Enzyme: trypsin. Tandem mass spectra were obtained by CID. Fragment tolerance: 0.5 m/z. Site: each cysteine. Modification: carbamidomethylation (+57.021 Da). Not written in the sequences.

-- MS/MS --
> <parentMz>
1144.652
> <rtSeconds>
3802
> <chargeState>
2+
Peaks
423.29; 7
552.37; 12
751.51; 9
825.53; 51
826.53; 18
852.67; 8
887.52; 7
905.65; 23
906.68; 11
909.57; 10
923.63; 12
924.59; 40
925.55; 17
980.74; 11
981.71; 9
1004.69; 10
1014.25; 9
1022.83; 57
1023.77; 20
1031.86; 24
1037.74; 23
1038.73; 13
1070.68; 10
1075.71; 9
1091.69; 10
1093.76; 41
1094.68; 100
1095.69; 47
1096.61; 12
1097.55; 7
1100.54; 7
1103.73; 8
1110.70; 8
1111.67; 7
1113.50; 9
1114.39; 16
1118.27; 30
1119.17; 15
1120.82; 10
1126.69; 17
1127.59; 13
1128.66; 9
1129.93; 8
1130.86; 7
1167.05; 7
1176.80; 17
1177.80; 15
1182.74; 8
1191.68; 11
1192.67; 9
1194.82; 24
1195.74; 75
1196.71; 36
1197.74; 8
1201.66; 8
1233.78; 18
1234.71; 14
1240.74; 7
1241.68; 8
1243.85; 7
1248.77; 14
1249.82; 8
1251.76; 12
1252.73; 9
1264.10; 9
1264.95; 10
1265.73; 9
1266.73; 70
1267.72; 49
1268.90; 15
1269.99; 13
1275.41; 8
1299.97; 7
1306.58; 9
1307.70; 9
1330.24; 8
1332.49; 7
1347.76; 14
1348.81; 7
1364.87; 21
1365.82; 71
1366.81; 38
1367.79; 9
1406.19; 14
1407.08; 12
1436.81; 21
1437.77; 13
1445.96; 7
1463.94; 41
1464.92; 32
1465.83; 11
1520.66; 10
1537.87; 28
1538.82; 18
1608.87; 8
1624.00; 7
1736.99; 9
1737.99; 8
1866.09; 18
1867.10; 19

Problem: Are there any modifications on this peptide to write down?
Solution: The answer is no.

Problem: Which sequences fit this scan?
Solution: {"IIPAIATATAVATGLVCLELYK": "firm"}

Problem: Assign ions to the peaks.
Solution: [(423.29, "y3"), (552.37, "y4"), (751.51, "b8"), (825.53, "y6"), (826.53, "y6 iso1"), (852.67, "b9"), (905.65, "b10-H2O"), (906.68, "b10-H2O iso1"), (923.63, "b10"), (924.59, "y7"), (925.55, "y7 iso1"), (1004.69, "b11-H2O"), (1022.83, "b11 or y20-H2O(2+)"), (1031.86, "y20(2+)"), (1037.74, "y8"), (1038.73, "y8 iso1"), (1075.71, "b12-H2O"), (1093.76, "b12"), (1094.68, "y9"), (1095.69, "y9 iso1"), (1176.80, "b13-H2O"), (1177.80, "b13-H2O iso1"), (1194.82, "b13"), (1195.74, "y10"), (1196.71, "y10 iso1"), (1233.78, "b14-H2O"), (1234.71, "b14-H2O iso1"), (1248.77, "y11-H2O"), (1249.82, "y11-H2O iso1"), (1251.76, "b14"), (1252.73, "b14 iso1"), (1266.73, "y11"), (1267.72, "y11 iso1"), (1364.87, "b15"), (1365.82, "y12"), (1366.81, "y12 iso1"), (1436.81, "y13"), (1437.77, "y13 iso1"), (1445.96, "b16-H2O"), (1463.94, "b16"), (1464.92, "b16 iso1"), (1537.87, "y14"), (1538.82, "y14 iso1"), (1608.87, "y15"), (1624.00, "b17"), (1736.99, "b18"), (1737.99, "b18 iso1"), (1866.09, "b19"), (1867.10, "b19 iso1")]

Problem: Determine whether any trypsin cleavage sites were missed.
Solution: No site was missed.

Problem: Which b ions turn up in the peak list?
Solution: b8, b9, b10, b12, b13, b14, b15, b16, b17, b18 and b19.

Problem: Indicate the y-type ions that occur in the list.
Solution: y3, y4, y6, y7, y8, y9, y10, y11, y12, y13, y14, y15 and y20.

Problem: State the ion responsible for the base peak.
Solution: The signal at m/z 1094.68 corresponds to y9, namely the last 9 residues (GLVCLELYK), charge 1+.